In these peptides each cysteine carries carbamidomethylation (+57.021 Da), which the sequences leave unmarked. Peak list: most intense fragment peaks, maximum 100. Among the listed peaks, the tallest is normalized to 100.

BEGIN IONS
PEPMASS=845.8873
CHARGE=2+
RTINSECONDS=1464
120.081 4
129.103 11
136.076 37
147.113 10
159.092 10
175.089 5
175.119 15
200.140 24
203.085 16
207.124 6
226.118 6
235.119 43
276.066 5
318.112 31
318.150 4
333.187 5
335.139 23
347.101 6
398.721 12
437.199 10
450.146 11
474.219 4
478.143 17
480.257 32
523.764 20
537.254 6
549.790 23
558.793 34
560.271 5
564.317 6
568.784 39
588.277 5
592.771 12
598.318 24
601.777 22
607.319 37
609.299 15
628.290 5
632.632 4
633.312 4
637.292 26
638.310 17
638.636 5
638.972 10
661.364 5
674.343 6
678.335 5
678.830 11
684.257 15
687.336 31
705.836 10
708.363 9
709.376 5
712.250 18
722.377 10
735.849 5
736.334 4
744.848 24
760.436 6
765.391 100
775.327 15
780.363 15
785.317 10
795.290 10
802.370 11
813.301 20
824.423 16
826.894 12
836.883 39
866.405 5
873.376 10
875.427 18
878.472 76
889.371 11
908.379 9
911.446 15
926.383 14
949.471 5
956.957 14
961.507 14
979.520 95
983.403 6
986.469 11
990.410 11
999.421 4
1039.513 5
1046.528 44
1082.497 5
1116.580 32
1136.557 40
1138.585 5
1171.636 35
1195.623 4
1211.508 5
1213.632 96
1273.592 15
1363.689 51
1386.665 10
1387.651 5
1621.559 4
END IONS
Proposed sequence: MADCPHTIGVEFGTR, probability 99%
Elemental formula: C71H111N21O23S2
Protein match: Ras-related protein Rab-14 (RAB14, P61106)
Position in protein: 37-51
Precursor neutral mass: 1689.760 Da
Ions assigned: {"Imm-F": 120.081, "a2": 175.089, "y1": 175.119, "b2": 203.085, "int(PH-28)": 207.124, "int(PH)": 235.119, "int(DC)": 276.066, "b3": 318.112, "y3": 333.187, "int(ADC)": 347.101, "a4": 450.146, "b4": 478.143, "y4": 480.257, "y10-18^2": 549.790, "y10^2": 558.793, "y11-18^2": 598.318, "y11^2": 607.319, "y5": 609.299, "y12-18^2": 678.335, "y12-17^2": 678.830, "a6": 684.257, "y12^2": 687.336, "y6": 708.363, "b6": 712.250, "y13-18^2": 735.849, "y13-17^2": 736.334, "y13^2": 744.848, "y7": 765.391, "y14^2": 780.363, "b7-18": 795.290, "b7": 813.301, "p-18^2": 836.883, "y8": 878.472, "b8-18": 908.379, "b8": 926.383, "y9-18": 961.507, "y9": 979.520, "b9": 983.403, "y10": 1116.580, "y11-18": 1195.623, "b11": 1211.508, "y11": 1213.632}

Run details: Organism of origin: Homo sapiens. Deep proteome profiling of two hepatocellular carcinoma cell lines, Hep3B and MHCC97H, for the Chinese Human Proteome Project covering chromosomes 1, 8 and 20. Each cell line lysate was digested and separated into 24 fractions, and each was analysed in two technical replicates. Sample details: run type: fraction series; strain: Hep3B; material: cells; health: hepatocellular carcinoma; method: Q Exactive, data-dependent LC-MS/MS; fraction: fraction 4. Fragmentation by HCD.